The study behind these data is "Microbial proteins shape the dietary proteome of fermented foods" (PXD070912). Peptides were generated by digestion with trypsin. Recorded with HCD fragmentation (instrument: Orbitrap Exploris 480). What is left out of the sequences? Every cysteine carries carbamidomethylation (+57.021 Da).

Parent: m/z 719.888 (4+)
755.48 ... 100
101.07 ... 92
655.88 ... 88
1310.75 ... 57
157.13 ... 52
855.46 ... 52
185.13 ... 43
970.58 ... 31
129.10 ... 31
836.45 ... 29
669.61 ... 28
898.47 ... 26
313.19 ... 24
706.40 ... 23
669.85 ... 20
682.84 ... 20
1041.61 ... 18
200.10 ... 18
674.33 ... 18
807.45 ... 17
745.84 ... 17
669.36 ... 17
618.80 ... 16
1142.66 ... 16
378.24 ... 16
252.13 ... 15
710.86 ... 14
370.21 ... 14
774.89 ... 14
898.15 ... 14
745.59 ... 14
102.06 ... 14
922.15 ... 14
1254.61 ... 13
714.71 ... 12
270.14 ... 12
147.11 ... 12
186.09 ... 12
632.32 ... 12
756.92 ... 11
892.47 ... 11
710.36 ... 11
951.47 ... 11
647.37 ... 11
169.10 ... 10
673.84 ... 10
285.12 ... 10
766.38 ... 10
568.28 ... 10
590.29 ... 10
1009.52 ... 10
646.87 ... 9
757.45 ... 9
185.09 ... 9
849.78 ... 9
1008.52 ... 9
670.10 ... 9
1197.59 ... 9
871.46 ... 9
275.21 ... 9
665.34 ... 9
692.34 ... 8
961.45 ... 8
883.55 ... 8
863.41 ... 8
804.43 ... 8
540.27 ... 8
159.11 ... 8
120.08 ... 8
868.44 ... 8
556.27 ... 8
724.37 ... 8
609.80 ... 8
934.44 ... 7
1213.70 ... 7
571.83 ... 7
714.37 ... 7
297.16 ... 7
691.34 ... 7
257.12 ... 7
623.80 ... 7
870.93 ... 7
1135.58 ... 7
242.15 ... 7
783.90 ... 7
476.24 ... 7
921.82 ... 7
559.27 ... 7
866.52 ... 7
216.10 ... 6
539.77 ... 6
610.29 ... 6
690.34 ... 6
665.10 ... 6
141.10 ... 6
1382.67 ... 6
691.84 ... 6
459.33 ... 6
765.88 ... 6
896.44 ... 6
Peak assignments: {"Q immonium": 101.07, "E immonium": 102.06, "y1-18": 129.10, "PA-28 internal": 141.10, "y1": 147.11, "a2": 157.13, "PA internal": 169.10, "PS internal": 185.09, "b2": 185.13, "QG internal": 186.09, "AQ internal": 200.10, "SQ internal": 216.10, "TPA-18 internal": 252.13, "AQG internal": 257.12, "TPA internal": 270.14, "y2": 275.21, "QPA internal": 297.16, "b3": 313.19, "b4": 370.21, "y7^2": 378.24, "y4": 459.33, "PSAAQT internal": 556.27, "y11^2": 571.83, "y13-18^2": 646.87, "y13-17^2": 647.37, "y13^2": 655.88, "b14-18^2": 673.84, "b14-17^2": 674.33, "y14^2": 706.40, "b15-18^2": 724.37, "y7": 755.48, "y15^2": 756.92, "b16-18^2": 774.89, "b16^2": 783.90, "y16^2": 807.45, "y25^3": 836.45, "y26^3": 855.46, "y8-17": 866.52, "y8": 883.55, "y27^3": 898.15, "y18-17^2": 898.47, "y28^3": 921.82, "y28^3 13C": 922.15, "y9": 970.58, "y10": 1041.61, "b12": 1135.58, "y11": 1142.66, "y12": 1213.70, "y13": 1310.75}
Possible sequences:
- LAQGPGERPSAAQTTTPATASQPAQALKK | secure, 99%
PTMs: none
Formula: C122H206N38O42
Monoisotopic mass: 2875.5152 Da
Share of listed intensity explained: 67%
Backbone bonds with an ion: 18 of 28
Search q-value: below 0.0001